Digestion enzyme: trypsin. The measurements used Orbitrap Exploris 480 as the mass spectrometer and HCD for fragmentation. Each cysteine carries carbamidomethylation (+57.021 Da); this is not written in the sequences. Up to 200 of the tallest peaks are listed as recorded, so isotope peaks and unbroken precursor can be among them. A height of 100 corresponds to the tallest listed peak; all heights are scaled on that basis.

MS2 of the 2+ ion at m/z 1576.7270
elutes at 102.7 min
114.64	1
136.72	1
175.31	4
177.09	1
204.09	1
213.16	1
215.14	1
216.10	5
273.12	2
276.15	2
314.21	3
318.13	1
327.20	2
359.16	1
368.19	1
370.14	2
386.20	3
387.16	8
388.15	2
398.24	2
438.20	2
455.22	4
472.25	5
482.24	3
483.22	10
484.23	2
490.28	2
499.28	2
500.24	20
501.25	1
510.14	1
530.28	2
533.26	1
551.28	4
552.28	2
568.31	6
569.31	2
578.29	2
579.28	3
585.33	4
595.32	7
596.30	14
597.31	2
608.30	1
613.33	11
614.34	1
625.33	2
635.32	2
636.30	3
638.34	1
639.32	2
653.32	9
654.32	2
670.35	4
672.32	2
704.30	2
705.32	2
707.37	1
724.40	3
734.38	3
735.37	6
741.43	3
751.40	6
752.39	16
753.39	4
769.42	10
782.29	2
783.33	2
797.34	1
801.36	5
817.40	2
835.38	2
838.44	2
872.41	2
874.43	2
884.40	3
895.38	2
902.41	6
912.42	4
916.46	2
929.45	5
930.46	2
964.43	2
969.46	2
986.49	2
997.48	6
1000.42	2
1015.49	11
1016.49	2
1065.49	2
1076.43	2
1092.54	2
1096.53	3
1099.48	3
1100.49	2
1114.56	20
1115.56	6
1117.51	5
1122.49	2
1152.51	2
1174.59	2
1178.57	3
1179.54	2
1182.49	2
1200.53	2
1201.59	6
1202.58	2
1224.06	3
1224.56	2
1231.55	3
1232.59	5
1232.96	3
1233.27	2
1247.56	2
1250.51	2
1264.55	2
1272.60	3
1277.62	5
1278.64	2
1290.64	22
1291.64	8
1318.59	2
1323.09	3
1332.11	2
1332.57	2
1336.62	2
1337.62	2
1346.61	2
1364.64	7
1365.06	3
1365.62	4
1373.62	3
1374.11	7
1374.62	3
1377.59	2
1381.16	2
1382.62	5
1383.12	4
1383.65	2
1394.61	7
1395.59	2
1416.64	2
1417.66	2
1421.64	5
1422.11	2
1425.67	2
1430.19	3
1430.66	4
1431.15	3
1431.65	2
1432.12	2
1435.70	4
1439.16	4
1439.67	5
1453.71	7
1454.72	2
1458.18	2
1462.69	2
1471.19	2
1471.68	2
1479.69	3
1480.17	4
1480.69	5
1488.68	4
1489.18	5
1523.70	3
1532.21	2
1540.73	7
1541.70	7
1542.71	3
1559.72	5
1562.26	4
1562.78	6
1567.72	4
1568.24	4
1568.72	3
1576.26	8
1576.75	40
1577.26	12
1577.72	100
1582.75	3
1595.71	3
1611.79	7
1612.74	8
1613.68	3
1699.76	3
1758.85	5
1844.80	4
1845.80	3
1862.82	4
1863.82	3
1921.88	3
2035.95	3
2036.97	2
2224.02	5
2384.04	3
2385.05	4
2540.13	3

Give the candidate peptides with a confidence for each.
1. NTGNLLGVCGMNYFASYPTKEESETLVSA [99%]

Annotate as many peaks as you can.
1290.64 (y12) | 500.24 (b5) | 752.39 (b8-NH3) | 596.30 (b6-NH3) | 613.33 (b6) | 769.42 (b8) | 483.22 (b5-NH3) | 653.32 (b7-NH3) | 387.16 (b4) | 1612.74 (b15) | 1291.64 (y12 M+1) | 1611.79 (y15) | 1540.73 (y14) | 595.32 (b6-H2O) | 1453.71 (y13) | 1374.11 (b25-NH3(2+)) | 1394.61 (b13) | 1541.70 (b14) | 751.40 (b8-H2O) | 472.25 (a5) | 216.10 (b2) | 1117.51 (b11) | 1439.67 (b26(2+) M+1) | 2224.02 (y20) | 1382.62 (b25(2+)) | 1758.85 (y16) | 929.45 (b9) | 1489.18 (b27(2+) M+1) | 912.42 (b9-NH3) | 1383.12 (b25(2+) M+1) | 1480.17 (b27-NH3(2+)) | 1488.68 (b27(2+)) | 1430.66 (b26-NH3(2+)) | 1567.72 (parent-H2O(2+)) | 2385.05 (y21 M+1) | 670.35 (b7) | 753.39 (b8-NH3 M+1) | 1844.80 (b17-H2O) | 1439.16 (b26(2+)) | 1862.82 (b17) | 1435.70 (y13-H2O) | 1231.55 (b12) | 2384.04 (y21) | 2035.95 (y18) | 1542.71 (b14 M+1) | 1373.62 (b25-H2O(2+)) | 1374.62 (b25-NH3(2+) M+1) | 1523.70 (b14-H2O) | 1479.69 (b27-H2O(2+)) | 482.24 (b5-H2O) | 386.20 (TGNL internal) | 1224.06 (b22(2+)) | 1921.88 (y17) | 1595.71 (b15-NH3) | 1863.82 (b17 M+1) | 1845.80 (b17-H2O M+1) | 2540.13 (y23) | 741.43 (a8) | 1699.76 (b16) | 1099.48 (b11-H2O) | 314.21 (TLV internal) | 1323.09 (b24-H2O(2+)) | 1092.54 (y10) | 1377.59 (b13-NH3) | 1454.72 (y13 M+1) | 964.43 (y9) | 1318.59 (y24-NH3(2+)) | 1332.11 (b24(2+)) | 1100.49 (b11-H2O M+1) | 1532.21 (b28(2+)) | 597.31 (b6-NH3 M+1) | 273.12 (b3) | 986.49 (b10) | 817.40 (y8-H2O) | 490.28 (y5) | 1224.56 (b22(2+) M+1) | 1383.65 (y25(2+)) | 370.14 (b4-NH3) | 398.24 (GNLL internal) | 969.46 (b10-NH3) | 276.15 (y3) | 327.20 (PTK internal) | 930.46 (b9 M+1) | 672.32 (PTKEES internal) | 213.16 (LV internal) | 501.25 (b5 M+1) | 614.34 (b6 M+1) | 215.14 (TL internal) | 177.09 (y2) | 318.13 (SET internal)